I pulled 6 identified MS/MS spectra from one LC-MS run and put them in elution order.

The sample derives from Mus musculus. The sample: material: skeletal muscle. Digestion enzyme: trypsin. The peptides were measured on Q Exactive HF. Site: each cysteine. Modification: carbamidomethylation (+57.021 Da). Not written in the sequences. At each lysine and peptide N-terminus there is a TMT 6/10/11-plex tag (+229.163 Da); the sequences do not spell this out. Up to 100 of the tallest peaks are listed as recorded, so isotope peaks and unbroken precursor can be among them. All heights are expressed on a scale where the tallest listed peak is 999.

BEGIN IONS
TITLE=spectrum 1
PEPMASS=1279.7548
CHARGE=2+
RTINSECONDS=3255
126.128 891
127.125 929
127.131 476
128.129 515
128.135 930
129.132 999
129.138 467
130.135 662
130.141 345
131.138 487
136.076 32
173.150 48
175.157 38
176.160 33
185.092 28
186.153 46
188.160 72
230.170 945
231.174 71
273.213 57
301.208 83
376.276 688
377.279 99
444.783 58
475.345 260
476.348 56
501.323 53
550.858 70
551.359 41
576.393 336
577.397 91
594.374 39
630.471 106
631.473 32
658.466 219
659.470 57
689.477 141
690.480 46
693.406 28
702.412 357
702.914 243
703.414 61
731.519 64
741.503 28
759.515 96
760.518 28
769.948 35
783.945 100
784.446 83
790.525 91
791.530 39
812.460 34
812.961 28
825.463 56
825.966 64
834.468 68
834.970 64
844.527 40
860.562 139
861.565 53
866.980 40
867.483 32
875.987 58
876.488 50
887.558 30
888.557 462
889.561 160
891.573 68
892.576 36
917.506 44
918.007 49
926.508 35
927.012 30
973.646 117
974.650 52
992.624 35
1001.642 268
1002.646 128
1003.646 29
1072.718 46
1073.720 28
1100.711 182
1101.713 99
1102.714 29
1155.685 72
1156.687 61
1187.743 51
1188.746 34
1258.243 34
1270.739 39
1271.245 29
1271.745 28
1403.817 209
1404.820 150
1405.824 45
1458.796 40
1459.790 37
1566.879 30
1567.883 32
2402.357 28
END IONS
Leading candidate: AKTEIVSTDYTTTLTVK - 99%
Assignments:
y1 376.276
y2 475.345
y3 576.393
y4 689.477
y5 790.525
y6 891.573
y7 992.624
y8 1155.685
y11 1458.796
b1 301.208
b2 658.466
b3 759.515
b4 888.557
b5 1001.642
b6 1100.711
b7 1187.743
b9 1403.817
b9²⁺ 702.412
b10 1566.879
b10²⁺ 783.945
b11²⁺ 834.468
b3-H2O 741.503
b9-H2O²⁺ 693.406
b11-H2O²⁺ 825.463
b12-H2O²⁺ 875.987
b13-H2O²⁺ 926.508
a1 273.213
a2 630.471
a3 731.519
a4 860.562
a5 973.646
a6 1072.718
p-H2O²⁺ 1270.739
Y immonium 136.076
intact tag 230.170
tag reporter 126.128
tag reporter 127.125
tag reporter 127.131
tag reporter 128.129
tag reporter 128.135
tag reporter 129.132
tag reporter 129.138
tag reporter 130.135
tag reporter 130.141
tag reporter 131.138
intact tag M+1 231.174
y1 M+1 377.279
y2 M+1 476.348
y3 M+1 577.397
a2 M+1 631.473
b2 M+1 659.470
y4 M+1 690.480
b9²⁺ M+1 702.914
b9²⁺ M+2 703.414
b3 M+1 760.518
b10²⁺ M+1 784.446
y5 M+1 791.530
b11-H2O²⁺ M+1 825.966
b11²⁺ M+1 834.970
a4 M+1 861.565
b12-H2O²⁺ M+1 876.488
b4 M+1 889.561
y6 M+1 892.576
b13-H2O²⁺ M+1 927.012
a5 M+1 974.650
b5 M+1 1002.646
b5 M+2 1003.646
a6 M+1 1073.720
b6 M+1 1101.713
b6 M+2 1102.714
y8 M+1 1156.687
b7 M+1 1188.746
p-H2O²⁺ M+1 1271.245
p-H2O²⁺ M+2 1271.745
b9 M+1 1404.820
b9 M+2 1405.824
y11 M+1 1459.790
b10 M+1 1567.883

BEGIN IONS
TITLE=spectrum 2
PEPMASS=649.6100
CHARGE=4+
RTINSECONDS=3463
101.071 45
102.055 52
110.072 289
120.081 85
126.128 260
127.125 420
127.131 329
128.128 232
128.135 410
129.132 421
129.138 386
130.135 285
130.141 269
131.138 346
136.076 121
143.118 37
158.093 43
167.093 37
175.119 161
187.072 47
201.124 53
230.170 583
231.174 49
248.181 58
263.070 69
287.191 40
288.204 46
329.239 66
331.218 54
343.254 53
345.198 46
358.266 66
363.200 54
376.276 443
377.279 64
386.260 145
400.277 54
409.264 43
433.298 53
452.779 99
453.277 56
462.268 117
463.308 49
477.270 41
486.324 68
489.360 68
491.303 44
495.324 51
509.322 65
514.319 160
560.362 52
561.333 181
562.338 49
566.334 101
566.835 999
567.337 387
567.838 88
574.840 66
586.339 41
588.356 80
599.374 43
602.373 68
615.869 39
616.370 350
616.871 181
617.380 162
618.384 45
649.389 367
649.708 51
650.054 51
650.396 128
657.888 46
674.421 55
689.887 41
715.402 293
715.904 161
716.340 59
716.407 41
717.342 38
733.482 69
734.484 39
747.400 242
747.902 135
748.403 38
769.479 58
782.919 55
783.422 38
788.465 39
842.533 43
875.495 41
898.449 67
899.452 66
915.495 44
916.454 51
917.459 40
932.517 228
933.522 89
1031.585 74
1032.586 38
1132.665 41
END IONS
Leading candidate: KTESIDVM[Oxidation]DAVGSNIVVSTR - 99%
Assignments:
y1 175.119
y3 363.200
y4 462.268
y5 561.333
y6 674.421
y7 788.465
y8 875.495
y9 932.517
y10 1031.585
b3²⁺ 409.264
b4²⁺ 452.779
b5²⁺ 509.322
b6 1132.665
b6²⁺ 566.835
b7²⁺ 616.370
b8²⁺ 689.887
b9²⁺ 747.400
b10²⁺ 782.919
y1-NH3 158.093
y9-NH3 915.495
E immonium 102.055
intact tag 230.170
tag reporter 126.128
tag reporter 127.125
tag reporter 127.131
tag reporter 128.128
tag reporter 128.135
tag reporter 129.132
tag reporter 129.138
tag reporter 130.135
tag reporter 130.141
tag reporter 131.138
intact tag M+1 231.174
b4²⁺ M+1 453.277
y5 M+1 562.338
b6²⁺ M+1 567.337
b6²⁺ M+2 567.838
b7²⁺ M+1 616.871
b9²⁺ M+1 747.902
b9²⁺ M+2 748.403
b10²⁺ M+1 783.422
y9 M+1 933.522
y10 M+1 1032.586

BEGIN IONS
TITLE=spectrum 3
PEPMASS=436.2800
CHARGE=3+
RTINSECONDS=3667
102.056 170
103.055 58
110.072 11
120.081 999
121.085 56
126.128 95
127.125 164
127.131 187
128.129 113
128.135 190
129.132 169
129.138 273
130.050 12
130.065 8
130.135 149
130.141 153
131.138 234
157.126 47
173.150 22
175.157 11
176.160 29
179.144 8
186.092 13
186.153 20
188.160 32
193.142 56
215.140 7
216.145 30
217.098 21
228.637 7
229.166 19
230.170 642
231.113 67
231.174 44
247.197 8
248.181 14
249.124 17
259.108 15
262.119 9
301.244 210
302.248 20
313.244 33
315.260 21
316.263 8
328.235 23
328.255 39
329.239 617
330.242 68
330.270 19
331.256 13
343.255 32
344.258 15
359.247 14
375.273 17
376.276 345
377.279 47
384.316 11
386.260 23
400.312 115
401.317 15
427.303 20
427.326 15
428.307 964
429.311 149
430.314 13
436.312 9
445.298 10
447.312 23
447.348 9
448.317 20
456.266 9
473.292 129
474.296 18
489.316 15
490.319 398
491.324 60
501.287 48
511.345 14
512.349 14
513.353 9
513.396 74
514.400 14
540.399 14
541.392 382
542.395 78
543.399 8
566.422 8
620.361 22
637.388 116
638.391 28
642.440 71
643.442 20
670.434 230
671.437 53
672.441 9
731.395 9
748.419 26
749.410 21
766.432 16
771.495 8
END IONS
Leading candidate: VVIEFNK - 90%
Assignments:
y1 376.276
y2 490.319
y3 637.388
y4 766.432
b1 329.239
b2 428.307
b3 541.392
b4 670.434
y1-NH3 359.247
y2-NH3 473.292
y3-NH3 620.361
y4-H2O 748.419
y4-NH3 749.410
a1 301.244
a2 400.312
a3 513.396
a4 642.440
int FN 262.119
E immonium 102.056
F immonium 120.081
intact tag 230.170
tag reporter 126.128
tag reporter 127.125
tag reporter 127.131
tag reporter 128.129
tag reporter 128.135
tag reporter 129.132
tag reporter 129.138
tag reporter 130.135
tag reporter 130.141
tag reporter 131.138
F immonium M+1 121.085
intact tag M+1 231.174
a1 M+1 302.248
b1 M+1 330.242
y1 M+1 377.279
a2 M+1 401.317
b2 M+1 429.311
b2 M+2 430.314
y2-NH3 M+1 474.296
y2 M+1 491.324
a3 M+1 514.400
b3 M+1 542.395
b3 M+2 543.399
y3 M+1 638.391
a4 M+1 643.442
b4 M+1 671.437
b4 M+2 672.441

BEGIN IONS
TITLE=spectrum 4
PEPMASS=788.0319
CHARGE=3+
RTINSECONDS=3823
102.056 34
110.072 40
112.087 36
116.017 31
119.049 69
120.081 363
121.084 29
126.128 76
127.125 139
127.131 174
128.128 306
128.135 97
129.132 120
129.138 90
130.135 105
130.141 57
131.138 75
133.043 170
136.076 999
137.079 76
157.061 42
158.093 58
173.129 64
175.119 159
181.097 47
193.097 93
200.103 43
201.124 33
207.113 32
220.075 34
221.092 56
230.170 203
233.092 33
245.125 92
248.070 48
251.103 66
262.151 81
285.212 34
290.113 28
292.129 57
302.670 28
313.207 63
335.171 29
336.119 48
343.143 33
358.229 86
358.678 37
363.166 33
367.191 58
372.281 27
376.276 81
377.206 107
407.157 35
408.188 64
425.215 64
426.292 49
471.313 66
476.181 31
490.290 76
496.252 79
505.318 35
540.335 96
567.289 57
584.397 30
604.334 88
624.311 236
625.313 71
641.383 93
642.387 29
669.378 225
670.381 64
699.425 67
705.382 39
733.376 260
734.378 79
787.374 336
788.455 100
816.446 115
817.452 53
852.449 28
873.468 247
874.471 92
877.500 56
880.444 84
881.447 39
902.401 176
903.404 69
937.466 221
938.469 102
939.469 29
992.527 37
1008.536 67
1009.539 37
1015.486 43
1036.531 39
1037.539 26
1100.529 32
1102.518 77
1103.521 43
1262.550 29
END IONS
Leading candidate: M[Oxidation]INEFGYCSLDYGAAYSR - 99%
Assignments:
y1 175.119
y2 262.151
y3 425.215
y4 496.252
y5 567.289
y6 624.311
y8 902.401
y9 1015.486
y10 1102.518
y11 1262.550
b1 377.206
b2 490.290
b3 604.334
b4 733.376
b5 880.444
b6 937.466
b7 1100.529
y1-NH3 158.093
y2-NH3 245.125
y3-NH3 408.188
b2-CH4SO 426.292
b3-CH4SO 540.335
b4-CH4SO 669.378
b5-CH4SO 816.446
b6-CH4SO 873.468
b7-CH4SO 1036.531
a4 705.382
a5 852.449
int SL-CO 173.129
int GY-CO 193.097
int GAA 200.103
int SL 201.124
int CS-CO 220.075
int GY 221.092
int YS-H2O 233.092
int CS 248.070
int YS 251.103
int YGA 292.129
int DYG 336.119
int YGAA 363.166
int DYGA 407.157
int CSLD 476.181
E immonium 102.056
R-NH3 immonium 112.087
F immonium 120.081
C(cam) immonium 133.043
Y immonium 136.076
intact tag 230.170
tag reporter 126.128
tag reporter 127.125
tag reporter 127.131
tag reporter 128.128
tag reporter 128.135
tag reporter 129.132
tag reporter 129.138
tag reporter 130.135
tag reporter 130.141
tag reporter 131.138
F immonium M+1 121.084
Y immonium M+1 137.079
y6 M+1 625.313
b4-CH4SO M+1 670.381
b4 M+1 734.378
b5-CH4SO M+1 817.452
b6-CH4SO M+1 874.471
b5 M+1 881.447
y8 M+1 903.404
b6 M+1 938.469
b6 M+2 939.469
b7-CH4SO M+1 1037.539
y10 M+1 1103.521

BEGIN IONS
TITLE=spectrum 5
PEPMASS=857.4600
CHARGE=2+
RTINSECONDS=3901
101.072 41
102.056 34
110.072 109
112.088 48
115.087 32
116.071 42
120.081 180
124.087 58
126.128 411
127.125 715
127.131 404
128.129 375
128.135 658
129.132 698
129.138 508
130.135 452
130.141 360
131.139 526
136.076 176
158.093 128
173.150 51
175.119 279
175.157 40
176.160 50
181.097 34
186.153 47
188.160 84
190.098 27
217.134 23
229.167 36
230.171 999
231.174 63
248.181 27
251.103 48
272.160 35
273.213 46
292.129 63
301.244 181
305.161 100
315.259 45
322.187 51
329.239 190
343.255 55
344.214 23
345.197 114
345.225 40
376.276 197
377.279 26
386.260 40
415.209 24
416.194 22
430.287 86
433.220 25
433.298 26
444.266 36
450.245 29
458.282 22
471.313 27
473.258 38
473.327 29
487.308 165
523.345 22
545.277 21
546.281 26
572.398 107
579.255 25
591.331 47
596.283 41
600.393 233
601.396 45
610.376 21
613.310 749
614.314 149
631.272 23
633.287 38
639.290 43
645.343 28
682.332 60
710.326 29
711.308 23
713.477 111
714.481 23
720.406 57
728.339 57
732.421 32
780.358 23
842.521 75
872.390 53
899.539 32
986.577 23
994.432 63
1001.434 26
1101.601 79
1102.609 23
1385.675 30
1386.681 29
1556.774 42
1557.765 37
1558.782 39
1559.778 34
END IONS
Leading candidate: VTGLIEGSDYQFR - 99%
Assignments:
y1 175.119
y2 322.187
y3 450.245
y4 613.310
y5 728.339
y7 872.390
y8 1001.434
y12 1385.675
b1 329.239
b2 430.287
b3 487.308
b4 600.393
b5 713.477
b6 842.521
b7 899.539
b8 986.577
b9 1101.601
y1-NH3 158.093
y2-NH3 305.161
y3-NH3 433.220
y4-NH3 596.283
y5-H2O 710.326
y5-NH3 711.308
a1 301.244
a4 572.398
int TGL 272.160
int YQ 292.129
Q immonium 101.072
E immonium 102.056
R-NH3 immonium 112.088
F immonium 120.081
Y immonium 136.076
intact tag 230.171
tag reporter 126.128
tag reporter 127.125
tag reporter 127.131
tag reporter 128.129
tag reporter 128.135
tag reporter 129.132
tag reporter 129.138
tag reporter 130.135
tag reporter 130.141
tag reporter 131.139
intact tag M+1 231.174
b4 M+1 601.396
y4 M+1 614.314
b5 M+1 714.481
b9 M+1 1102.609
y12 M+1 1386.681

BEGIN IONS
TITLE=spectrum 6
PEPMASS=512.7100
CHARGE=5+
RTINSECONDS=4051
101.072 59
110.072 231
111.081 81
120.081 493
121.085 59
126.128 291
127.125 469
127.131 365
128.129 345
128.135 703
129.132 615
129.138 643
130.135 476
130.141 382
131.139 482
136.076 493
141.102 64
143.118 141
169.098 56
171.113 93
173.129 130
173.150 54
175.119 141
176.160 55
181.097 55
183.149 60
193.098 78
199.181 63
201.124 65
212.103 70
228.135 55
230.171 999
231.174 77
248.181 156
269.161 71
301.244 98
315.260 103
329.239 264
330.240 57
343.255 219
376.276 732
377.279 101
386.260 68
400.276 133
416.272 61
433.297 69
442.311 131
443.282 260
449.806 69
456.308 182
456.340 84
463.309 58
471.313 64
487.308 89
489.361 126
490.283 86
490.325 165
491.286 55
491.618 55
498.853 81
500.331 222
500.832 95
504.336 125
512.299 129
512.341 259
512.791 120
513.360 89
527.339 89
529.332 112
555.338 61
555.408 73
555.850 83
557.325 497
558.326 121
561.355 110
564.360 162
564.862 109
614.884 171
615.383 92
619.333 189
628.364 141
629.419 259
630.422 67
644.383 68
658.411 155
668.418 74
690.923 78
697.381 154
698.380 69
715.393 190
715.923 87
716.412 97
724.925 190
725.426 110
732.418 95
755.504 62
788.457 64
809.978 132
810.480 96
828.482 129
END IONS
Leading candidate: VNNASLIGLGYTQTLRPGVK - 99%
Assignments:
y1 376.276
y4 629.419
y6²⁺ 449.806
y7²⁺ 500.331
y8²⁺ 564.360
y9²⁺ 614.884
y11²⁺ 724.925
y13²⁺ 809.978
b1 329.239
b2 443.282
b3 557.325
b4 628.364
b5 715.393
b6 828.482
y8-NH3²⁺ 555.850
y11-H2O²⁺ 715.923
y11-NH3²⁺ 716.412
b5-H2O 697.381
a1 301.244
a3 529.332
int GLG 228.135
Q immonium 101.072
Y immonium 136.076
intact tag 230.171
tag reporter 126.128
tag reporter 127.125
tag reporter 127.131
tag reporter 128.129
tag reporter 128.135
tag reporter 129.132
tag reporter 129.138
tag reporter 130.135
tag reporter 130.141
tag reporter 131.139
intact tag M+1 231.174
b1 M+1 330.240
y1 M+1 377.279
y7²⁺ M+1 500.832
b3 M+1 558.326
y8²⁺ M+1 564.862
y9²⁺ M+1 615.383
y4 M+1 630.422
b5-H2O M+1 698.380
y11²⁺ M+1 725.426
y13²⁺ M+1 810.480